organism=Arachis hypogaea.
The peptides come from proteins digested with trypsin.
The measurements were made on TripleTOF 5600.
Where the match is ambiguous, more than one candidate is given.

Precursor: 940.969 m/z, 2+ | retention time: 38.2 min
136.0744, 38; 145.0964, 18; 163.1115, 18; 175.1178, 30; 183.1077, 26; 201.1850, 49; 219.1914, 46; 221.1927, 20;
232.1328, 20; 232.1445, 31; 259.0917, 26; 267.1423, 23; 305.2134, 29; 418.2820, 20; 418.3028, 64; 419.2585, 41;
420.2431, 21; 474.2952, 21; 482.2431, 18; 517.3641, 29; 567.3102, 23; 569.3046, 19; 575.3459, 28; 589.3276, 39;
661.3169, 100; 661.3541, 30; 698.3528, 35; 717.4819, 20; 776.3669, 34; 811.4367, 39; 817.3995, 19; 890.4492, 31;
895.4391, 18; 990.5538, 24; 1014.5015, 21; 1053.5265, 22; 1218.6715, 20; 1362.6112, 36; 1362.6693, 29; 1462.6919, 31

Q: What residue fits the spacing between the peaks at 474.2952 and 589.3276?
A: Here the gap is 115.0324, a match for aspartate (D) with its residue mass of 115.0269.

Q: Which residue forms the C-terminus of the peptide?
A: Arginine, written R.

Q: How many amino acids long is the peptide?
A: A total of 13 residues.

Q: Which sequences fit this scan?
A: [iTRAQ8plex]-NVGYEYFDDLVSR
How sure: confident
Alternative assignments: none in contention

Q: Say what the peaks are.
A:
  136.07 Y immonium
  175.12 y1+
  305.21 cleaved tag
  419.26 b1+
  474.30 y4+
  575.35 b3+
  589.33 y5+
  1014.50 y8+
  1462.69 y12+

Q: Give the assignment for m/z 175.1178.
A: m/z 175.1178: y1+, the last residue (R), charge 1+.